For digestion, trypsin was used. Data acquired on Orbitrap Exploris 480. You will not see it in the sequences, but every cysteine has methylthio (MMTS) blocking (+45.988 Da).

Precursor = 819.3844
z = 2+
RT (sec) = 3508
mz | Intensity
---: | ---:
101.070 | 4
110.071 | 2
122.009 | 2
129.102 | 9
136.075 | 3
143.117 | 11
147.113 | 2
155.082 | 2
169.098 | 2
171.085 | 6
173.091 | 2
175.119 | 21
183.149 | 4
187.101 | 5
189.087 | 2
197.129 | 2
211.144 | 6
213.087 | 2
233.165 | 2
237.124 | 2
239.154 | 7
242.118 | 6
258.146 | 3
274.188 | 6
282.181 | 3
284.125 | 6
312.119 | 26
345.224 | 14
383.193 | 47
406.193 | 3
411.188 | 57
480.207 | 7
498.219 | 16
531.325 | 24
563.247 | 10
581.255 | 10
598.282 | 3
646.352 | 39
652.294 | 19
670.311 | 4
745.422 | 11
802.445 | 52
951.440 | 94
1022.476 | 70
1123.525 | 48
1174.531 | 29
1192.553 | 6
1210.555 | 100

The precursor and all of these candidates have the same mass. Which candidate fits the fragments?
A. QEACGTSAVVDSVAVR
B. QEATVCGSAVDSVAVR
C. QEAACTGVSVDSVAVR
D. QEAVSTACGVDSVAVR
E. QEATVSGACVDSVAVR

Candidate D.

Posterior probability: 99%
Identified fragments: 1210.555 y12 | 951.440 y9 | 1022.476 y10 | 411.188 b4-17 | 802.445 y8 | 1123.525 y11 | 646.352 y6 | 312.119 b3-17 | 531.325 y5 | 175.119 y1 | 498.219 b5-17 | 345.224 y3 | 745.422 y7 | 274.188 y2 | 1192.553 y12-18 | 101.070 a1 | 670.311 b7-17 | 598.282 b6-18 | 258.146 int. AVS | 189.087 int. ST | 155.082 int. TA-18 | 173.091 int. TA